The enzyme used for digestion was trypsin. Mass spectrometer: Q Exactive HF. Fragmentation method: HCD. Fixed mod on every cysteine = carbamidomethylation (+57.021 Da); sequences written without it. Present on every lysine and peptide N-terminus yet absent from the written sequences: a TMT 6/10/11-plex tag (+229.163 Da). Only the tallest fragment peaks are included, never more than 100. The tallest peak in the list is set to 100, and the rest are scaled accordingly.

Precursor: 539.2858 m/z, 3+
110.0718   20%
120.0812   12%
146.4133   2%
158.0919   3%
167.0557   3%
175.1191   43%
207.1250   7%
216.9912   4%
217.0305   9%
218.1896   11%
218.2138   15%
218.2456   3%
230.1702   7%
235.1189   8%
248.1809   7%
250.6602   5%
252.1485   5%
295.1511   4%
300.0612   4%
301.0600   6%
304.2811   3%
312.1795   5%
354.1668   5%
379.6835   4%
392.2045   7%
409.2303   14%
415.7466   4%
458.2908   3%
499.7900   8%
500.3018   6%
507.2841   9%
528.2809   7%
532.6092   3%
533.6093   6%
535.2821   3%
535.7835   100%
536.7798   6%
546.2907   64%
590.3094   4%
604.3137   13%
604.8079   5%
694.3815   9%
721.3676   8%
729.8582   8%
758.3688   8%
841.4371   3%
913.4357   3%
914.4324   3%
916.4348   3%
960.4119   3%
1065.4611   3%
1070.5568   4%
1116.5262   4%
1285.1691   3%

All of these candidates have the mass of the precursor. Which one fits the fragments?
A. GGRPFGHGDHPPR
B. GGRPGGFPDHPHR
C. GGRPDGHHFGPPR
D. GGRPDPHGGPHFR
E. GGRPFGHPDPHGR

B, namely GGRPGGFPDHPHR. Counting the matched b and y ions gives 4 for A, 12 for B, 4 for C, 4 for D and 4 for E.

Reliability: confident
Peaks accounted for: 535.7835 -> b9(2+) | 546.2907 -> y4 | 175.1191 -> y1 | 110.0718 -> imm. H | 409.2303 -> y3 | 604.3137 -> b10(2+) | 120.0812 -> imm. F | 694.3815 -> b6-NH3 | 758.3688 -> y6 | 235.1189 -> internal HP | 721.3676 -> b12(2+) | 230.1702 -> cleaved tag | 392.2045 -> y3-NH3 | 207.1250 -> internal HP-CO | 528.2809 -> y4-H2O | 533.6093 -> parent-NH3(3+) | 250.6602 -> b3(2+) | 312.1795 -> y2 | 1116.5262 -> y10 | 379.6835 -> y6(2+) | 1070.5568 -> b9 | 295.1511 -> y2-NH3 | 158.0919 -> y1-NH3